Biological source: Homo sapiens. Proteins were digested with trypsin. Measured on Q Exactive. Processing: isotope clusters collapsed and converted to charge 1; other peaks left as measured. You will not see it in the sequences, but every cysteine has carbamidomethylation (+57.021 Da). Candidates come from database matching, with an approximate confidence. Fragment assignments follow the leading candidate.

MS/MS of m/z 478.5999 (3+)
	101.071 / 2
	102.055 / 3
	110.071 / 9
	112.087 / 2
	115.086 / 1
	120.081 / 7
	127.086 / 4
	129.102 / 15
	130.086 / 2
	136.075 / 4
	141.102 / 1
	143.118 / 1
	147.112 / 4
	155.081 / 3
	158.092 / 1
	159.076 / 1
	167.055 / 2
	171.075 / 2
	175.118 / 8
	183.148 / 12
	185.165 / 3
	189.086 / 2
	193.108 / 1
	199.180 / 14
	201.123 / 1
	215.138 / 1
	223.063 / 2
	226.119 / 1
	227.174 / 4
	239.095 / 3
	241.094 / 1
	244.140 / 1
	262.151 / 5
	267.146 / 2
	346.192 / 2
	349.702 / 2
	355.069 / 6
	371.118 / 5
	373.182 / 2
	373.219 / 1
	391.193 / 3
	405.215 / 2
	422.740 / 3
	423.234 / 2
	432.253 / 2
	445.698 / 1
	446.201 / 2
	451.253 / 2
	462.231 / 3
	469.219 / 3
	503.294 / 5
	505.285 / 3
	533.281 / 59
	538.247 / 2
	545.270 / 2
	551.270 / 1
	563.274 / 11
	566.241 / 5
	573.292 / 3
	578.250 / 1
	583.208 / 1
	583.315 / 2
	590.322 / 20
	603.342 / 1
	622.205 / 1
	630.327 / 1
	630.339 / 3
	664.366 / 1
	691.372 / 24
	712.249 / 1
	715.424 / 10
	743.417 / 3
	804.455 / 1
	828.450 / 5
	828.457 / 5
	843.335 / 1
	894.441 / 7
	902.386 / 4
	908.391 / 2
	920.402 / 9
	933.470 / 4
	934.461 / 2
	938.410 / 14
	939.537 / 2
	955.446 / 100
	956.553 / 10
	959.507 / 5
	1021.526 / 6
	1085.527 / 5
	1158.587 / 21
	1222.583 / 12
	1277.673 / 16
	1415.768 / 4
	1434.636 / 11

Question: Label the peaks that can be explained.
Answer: {"y1+": 147.11, "y3+": 432.25, "y4+": 503.29, "y5+": 590.32, "y6+": 691.37, "y6++": 346.19, "y7+": 804.46, "y8++": 451.25, "b4+": 533.28, "b4++": 267.15, "b5+": 630.34, "b6+": 743.42, "b7++": 422.74, "y1-H2O+": 129.10, "y1-NH3+": 130.09, "y5-NH3+": 573.29, "a4+": 505.29, "a6+": 715.42, "immonium Q": 101.07, "immonium E": 102.06, "immonium R-NH3": 112.09, "immonium F": 120.08}

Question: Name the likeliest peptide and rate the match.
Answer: FRTQPITSAERK [almost certain]

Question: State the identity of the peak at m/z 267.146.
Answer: What appears at m/z 267.146 is b4++, namely the first 4 residues (FRTQ), charge 2+.

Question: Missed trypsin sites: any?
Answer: The missed-cleavage count is 2, with no cut after R2 and R11.

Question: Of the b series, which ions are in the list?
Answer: b4, b5, b6 and b7.

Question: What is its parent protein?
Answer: Supervillin (SVIL, O95425), residues 655 to 666.